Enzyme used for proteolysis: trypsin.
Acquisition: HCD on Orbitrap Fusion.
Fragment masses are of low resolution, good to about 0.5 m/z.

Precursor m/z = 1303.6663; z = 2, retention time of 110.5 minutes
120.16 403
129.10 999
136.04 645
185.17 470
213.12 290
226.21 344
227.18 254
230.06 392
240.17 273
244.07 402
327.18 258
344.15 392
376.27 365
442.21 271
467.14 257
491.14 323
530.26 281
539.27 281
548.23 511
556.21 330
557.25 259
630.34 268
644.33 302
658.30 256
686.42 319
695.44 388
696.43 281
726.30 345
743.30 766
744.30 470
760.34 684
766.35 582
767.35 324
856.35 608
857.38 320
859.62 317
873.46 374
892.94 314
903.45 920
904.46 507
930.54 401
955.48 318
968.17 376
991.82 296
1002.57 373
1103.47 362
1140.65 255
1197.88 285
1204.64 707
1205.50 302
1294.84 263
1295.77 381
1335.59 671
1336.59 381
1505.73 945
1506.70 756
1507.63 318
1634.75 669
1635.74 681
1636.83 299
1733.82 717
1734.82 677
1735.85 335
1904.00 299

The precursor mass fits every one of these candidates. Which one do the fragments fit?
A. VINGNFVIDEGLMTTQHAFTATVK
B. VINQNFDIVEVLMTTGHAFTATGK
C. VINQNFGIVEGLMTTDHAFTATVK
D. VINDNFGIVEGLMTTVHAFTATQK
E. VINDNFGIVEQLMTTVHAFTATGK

The peptide is VINDNFGIVEGLMTTVHAFTATQK (D). Matches (b and y ions) = 12 for A, 8 for B, 4 for C, 21 for D and 15 for E.

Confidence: very high, 99%
Identified fragments: 376.27: y3; 548.23: y5; 695.44: y6; 766.35: y7; 903.45: y8; 1002.57: y9; 1103.47: y10; 1204.64: y11; 1335.59: y12; 1505.73: y14; 1634.75: y15; 1733.82: y16; 1904.00: y18; 1197.88: y22++; 213.12: b2; 327.18: b3; 442.21: b4; 556.21: b5; 760.34: b7; 873.46: b8; 129.10: y1-H2O; 530.26: y5-H2O; 539.27: b5-NH3; 743.30: b7-NH3; 856.35: b8-NH3; 955.48: b9-NH3; 185.17: a2; 1140.65: y21++ or b11-H2O; 1294.84: p-H2O++; 120.16: imm F; 744.30: b7-NH3 iso1; 767.35: y7 iso1; 857.38: b8-NH3 iso1; 904.46: y8 iso1; 1205.50: y11 iso1; 1336.59: y12 iso1; 1506.70: y14 iso1; 1635.74: y15 iso1; 1734.82: y16 iso1